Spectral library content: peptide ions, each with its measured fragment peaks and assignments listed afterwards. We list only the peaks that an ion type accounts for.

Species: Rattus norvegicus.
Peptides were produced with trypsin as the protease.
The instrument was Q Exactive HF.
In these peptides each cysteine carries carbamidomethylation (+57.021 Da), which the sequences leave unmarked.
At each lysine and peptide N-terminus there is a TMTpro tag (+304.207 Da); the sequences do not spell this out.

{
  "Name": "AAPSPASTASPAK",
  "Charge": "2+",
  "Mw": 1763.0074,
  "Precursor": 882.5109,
  "moz": [1764.012,1388.770,1317.733,1313.702,1220.679,1145.612,1133.648,1127.601,1058.580,987.544,965.558,886.495,878.526,873.505,799.463,777.478,706.442,631.373,619.409,603.378,451.320,447.288,419.294,376.251,348.256,305.214],
  "I": [100.0,11.3,30.9,4.6,4.2,17.9,26.3,3.7,10.4,5.8,10.9,5.3,8.0,5.4,7.7,11.0,23.4,17.8,50.8,3.7,15.7,44.6,5.9,34.0,6.2,7.1],
  "label": ["p","y12","y11","b12","y10","b10","y9","b10-H2O","b9","b8","y7","b7","y6","p-H2O++","b6","y5","y4","b4","y3","a4","y1","b2","a2","b1","a1","tag ion"]
}
ID confidence: firm, 99%

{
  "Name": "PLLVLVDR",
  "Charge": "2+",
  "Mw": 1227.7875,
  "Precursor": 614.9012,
  "moz": [1228.793,1054.688,840.587,827.534,727.503,714.451,628.435,601.366,515.351,502.298,487.356,305.214,290.146,273.119,175.119,158.092],
  "I": [100.0,4.8,7.1,2.0,15.3,3.2,15.1,2.7,6.1,2.0,1.5,4.8,1.6,3.1,28.1,2.2],
  "label": ["p","b7","b5","y7","b4","y6","b3","y5","b2","y4","a2","tag ion","y2","y2-NH3","y1","y1-NH3"]
}
ID confidence: firm, 99%